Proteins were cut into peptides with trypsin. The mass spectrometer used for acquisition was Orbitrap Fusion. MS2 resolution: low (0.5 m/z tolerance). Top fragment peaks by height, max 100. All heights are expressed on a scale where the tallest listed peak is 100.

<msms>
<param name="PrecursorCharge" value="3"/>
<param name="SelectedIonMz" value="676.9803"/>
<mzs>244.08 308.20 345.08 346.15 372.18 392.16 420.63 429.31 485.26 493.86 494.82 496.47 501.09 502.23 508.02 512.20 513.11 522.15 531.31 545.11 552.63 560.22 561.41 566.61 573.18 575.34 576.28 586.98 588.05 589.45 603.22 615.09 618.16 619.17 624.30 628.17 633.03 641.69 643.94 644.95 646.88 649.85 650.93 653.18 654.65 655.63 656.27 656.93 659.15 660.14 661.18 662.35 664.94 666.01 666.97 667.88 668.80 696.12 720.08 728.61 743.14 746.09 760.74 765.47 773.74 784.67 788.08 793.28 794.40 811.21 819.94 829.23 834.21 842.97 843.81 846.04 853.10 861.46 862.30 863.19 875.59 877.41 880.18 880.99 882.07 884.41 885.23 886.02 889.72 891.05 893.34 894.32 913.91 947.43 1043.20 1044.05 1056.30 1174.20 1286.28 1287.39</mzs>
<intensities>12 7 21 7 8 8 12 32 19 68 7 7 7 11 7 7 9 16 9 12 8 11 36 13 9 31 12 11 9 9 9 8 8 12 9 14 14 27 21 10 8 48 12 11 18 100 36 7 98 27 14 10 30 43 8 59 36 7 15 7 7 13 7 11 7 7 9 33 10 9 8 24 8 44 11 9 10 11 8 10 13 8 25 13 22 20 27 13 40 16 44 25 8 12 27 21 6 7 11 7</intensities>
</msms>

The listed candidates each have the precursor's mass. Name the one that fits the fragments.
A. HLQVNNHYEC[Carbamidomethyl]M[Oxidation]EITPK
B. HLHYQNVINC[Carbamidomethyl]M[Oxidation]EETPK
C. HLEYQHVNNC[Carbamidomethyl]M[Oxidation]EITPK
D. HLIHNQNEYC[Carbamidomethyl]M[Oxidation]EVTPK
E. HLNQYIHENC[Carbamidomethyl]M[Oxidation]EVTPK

D

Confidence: secure, 99%
Ion assignments: 655.63 = b10++; 493.86 = b8++; 842.97 = b13++; 893.34 = b14++; 889.72 = y14++; 793.28 = b12++; 429.31 = b7++; 575.34 = b9++; 643.94 = y10++; 345.08 = y3; 522.15 = y8++; 244.08 = y2; 586.98 = y9++; 573.18 = y5; 372.18 = b6++; 308.20 = b5++